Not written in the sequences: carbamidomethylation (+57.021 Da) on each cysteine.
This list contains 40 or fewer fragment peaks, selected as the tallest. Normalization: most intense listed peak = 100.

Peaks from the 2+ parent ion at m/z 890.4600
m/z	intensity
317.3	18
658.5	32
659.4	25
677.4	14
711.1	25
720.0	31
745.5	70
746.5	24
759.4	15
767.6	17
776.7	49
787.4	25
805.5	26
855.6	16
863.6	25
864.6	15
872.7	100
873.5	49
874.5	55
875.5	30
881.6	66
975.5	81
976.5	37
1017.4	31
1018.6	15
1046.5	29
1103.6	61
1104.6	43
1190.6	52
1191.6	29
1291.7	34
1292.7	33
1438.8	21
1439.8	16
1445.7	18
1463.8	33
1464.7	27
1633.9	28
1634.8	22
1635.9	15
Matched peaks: 317.3 y3; 658.5 y6; 745.5 y7; 874.5 y8; 975.5 y9; 1046.5 y10; 1103.6 y11; 1190.6 y12; 1291.7 y13; 1438.8 y14; 720.0 y14++; 776.7 y15++; 677.4 b6; 805.5 b8; 1463.8 b14; 1633.9 b16; 711.1 y14-H2O++; 767.6 y15-H2O++; 787.4 b8-H2O; 1445.7 b14-H2O; 881.6 precursor-H2O++; 746.5 y7 13C; 875.5 y8 13C; 976.5 y9 13C; 1104.6 y11 13C; 1191.6 y12 13C; 1292.7 y13 13C; 1439.8 y14 13C; 1464.7 b14 13C; 1634.8 b16 13C
Candidates:
1. EVIFTSGATESNNIAVK: confident
Mods: none
Elemental formula: C77H126N20O28
Monoisotopic mass: 1778.9050 Da
Intensity explained: 77%
Bonds covered: 12 of 16
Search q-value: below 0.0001
Observed mass: 1778.905 Da
Residues whose order the peaks leave open: E1-V2, N12-I14, A15-V16

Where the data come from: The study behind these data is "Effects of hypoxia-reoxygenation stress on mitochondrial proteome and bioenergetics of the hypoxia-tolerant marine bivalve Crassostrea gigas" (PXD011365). Source species: Magallana gigas. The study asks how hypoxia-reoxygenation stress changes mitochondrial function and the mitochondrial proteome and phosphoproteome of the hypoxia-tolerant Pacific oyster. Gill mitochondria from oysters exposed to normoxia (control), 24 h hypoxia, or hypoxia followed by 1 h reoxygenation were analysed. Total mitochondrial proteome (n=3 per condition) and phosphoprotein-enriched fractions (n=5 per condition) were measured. Digestion was done with trypsin. The fragment scans are low resolution (about ±0.5 m/z).